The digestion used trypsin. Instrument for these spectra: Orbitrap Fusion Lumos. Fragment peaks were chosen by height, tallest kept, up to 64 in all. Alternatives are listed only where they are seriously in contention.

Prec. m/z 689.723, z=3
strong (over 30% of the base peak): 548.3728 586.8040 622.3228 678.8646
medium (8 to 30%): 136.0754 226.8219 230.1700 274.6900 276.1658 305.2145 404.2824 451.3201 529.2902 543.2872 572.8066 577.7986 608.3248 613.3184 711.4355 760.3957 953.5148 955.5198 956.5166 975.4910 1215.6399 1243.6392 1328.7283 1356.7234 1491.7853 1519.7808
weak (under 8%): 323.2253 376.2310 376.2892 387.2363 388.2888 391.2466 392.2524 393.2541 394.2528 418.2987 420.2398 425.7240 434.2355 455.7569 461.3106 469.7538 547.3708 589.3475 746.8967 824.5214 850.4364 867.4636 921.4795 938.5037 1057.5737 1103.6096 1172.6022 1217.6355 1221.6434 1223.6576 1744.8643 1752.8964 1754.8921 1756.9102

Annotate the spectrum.
136.08 → immonium Y
274.69 → y2²⁺
305.21 → intact tag
425.72 → b4-NH3²⁺
434.24 → b4²⁺
451.32 → y1
461.31 → b1
469.75 → b5²⁺
543.29 → b6²⁺
548.37 → y2
577.80 → b7-H2O²⁺
586.80 → b7²⁺
613.32 → b8-H2O²⁺
622.32 → b8²⁺
678.86 → b9²⁺
711.44 → y3
760.40 → b10²⁺
824.52 → y4
850.44 → b4-NH3
867.46 → b4
921.48 → b5-NH3
938.50 → b5
1172.60 → b7
1215.64 → a8
1243.64 → b8
1328.73 → a9
1356.72 → b9
1491.79 → a10
1519.78 → b10

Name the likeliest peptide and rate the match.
{"[TMTpro]-RYNEAFSAIYPK[TMTpro]": "99%"}

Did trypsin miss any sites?
Uncut after R1; total 1.